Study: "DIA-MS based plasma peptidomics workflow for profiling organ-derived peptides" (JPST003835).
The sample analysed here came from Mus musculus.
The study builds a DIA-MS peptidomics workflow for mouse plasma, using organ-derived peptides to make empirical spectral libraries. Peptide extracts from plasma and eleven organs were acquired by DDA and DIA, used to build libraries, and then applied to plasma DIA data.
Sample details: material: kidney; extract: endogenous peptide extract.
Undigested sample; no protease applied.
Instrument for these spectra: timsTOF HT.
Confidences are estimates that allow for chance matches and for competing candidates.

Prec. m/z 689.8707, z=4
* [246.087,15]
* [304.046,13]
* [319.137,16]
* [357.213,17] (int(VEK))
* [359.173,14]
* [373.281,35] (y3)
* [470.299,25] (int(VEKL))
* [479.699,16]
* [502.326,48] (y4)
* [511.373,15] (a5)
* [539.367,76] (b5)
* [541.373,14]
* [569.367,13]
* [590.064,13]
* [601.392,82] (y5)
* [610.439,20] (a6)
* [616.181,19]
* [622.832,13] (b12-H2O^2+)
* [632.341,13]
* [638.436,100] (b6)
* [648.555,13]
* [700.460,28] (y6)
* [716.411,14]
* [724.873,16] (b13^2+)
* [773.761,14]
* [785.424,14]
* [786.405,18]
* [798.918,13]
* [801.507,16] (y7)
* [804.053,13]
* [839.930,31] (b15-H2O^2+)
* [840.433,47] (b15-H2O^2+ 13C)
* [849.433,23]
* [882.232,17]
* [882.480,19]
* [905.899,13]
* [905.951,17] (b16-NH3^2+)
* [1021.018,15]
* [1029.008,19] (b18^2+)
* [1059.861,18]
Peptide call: GRLLVVPMDGSHWFTMQTVVEKLL [highly likely]
Formula: C126H202N32O33S2
Error: -0.6 ppm
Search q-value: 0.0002